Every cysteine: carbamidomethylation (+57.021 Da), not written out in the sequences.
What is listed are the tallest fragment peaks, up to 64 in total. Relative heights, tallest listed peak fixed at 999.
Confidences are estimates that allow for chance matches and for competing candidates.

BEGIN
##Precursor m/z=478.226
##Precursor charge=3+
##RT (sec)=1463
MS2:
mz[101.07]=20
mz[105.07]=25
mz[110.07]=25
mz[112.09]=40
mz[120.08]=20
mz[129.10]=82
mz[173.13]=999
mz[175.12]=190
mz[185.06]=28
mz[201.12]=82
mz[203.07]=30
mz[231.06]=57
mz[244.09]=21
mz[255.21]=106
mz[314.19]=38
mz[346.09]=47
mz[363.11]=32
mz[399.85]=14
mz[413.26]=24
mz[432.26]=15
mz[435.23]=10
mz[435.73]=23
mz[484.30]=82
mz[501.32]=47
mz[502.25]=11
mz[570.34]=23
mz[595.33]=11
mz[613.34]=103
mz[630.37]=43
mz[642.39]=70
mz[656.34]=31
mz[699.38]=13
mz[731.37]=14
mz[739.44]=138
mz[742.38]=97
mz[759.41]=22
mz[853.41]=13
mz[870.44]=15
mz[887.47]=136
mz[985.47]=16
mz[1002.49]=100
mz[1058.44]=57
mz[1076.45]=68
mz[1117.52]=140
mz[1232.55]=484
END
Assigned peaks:
175.12 y1
501.32 y4
630.37 y5
759.41 y6
887.47 y7
1002.49 y8
1117.52 y9
1232.55 y10
201.12 b2
314.19 y2-NH3
413.26 y3-NH3
484.30 y4-NH3
613.34 y5-NH3
742.38 y6-NH3
870.44 y7-NH3
435.23 y7-H2O^2
435.73 y7-NH3^2
985.47 y8-NH3
173.13 a2
203.07 int. DD-CO
231.06 int. DD
244.09 int. DQ
346.09 int. DDD
101.07 imm Q
112.09 imm R-NH3
Suggested sequence: SIDDDQEEAVRR, 0.99
Modified residues: none
Chemical formula: C56H93N19O25
Monoisotopic mass: 1431.6590 Da
Intensity explained: 78%
Observed mass: 1431.656 Da
Residues whose order the peaks leave open: S1-I2, A9-R11

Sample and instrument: The sample was sourced from Schistosoma mansoni. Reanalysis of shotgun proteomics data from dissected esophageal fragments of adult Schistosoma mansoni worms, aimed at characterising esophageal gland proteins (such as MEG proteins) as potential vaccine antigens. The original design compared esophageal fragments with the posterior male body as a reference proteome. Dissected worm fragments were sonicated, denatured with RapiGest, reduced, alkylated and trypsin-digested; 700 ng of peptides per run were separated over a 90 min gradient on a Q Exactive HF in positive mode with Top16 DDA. Conditions of this sample: material: esophageal fragment of adult worm; time: adult, 45 days after mouse infection. The enzyme used for digestion was trypsin. The instrument in this experiment was Q Exactive HF.